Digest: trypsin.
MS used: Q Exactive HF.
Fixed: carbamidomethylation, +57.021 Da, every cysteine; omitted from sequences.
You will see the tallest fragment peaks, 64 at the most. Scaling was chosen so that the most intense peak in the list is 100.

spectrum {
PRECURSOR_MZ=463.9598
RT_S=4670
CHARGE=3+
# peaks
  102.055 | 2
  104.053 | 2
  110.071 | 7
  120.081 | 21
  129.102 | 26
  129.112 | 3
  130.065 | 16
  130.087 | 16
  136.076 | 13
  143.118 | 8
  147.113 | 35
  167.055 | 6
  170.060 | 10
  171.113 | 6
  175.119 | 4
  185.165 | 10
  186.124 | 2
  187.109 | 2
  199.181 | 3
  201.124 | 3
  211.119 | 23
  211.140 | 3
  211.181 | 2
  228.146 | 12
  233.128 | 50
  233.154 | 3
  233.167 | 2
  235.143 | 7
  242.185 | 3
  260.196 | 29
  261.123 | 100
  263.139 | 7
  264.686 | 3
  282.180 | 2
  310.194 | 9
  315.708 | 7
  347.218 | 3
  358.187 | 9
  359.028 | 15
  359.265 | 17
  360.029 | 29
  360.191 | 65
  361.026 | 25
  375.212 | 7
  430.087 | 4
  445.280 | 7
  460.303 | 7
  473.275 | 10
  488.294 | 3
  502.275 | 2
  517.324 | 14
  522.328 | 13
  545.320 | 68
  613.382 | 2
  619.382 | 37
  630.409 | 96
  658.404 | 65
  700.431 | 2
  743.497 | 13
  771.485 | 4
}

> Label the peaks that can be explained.
imm F (120.081), y1-H2O (129.102), imm R (129.112), y1-NH3 (130.087), imm Y (136.076), y1 (147.113), b2-NH3 (211.119), b2 (228.146), y2-H2O (242.185), y2 (260.196), y5++ (310.194), a3 (347.218), b3-NH3 (358.187), y3 (359.265), int. PYV (360.191), b3 (375.212), a4 (460.303), int. LPYV (473.275), b4 (488.294), a5 (517.324), y4 (522.328), b5 (545.320), b11-H2O++ (613.382), y5 (619.382), a6 (630.409), b6 (658.404), a7 (743.497), b7 (771.485)

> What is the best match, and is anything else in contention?
ARFLGLLPYVIK
Probability correct: 99%

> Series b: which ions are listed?
b2, b3, b4, b5, b6 and b7.

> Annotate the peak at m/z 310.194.
m/z 310.194 corresponds to y5++, i.e. the last 5 residues (PYVIK), charge 2+.

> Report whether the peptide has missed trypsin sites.
Missed after R2; count 1.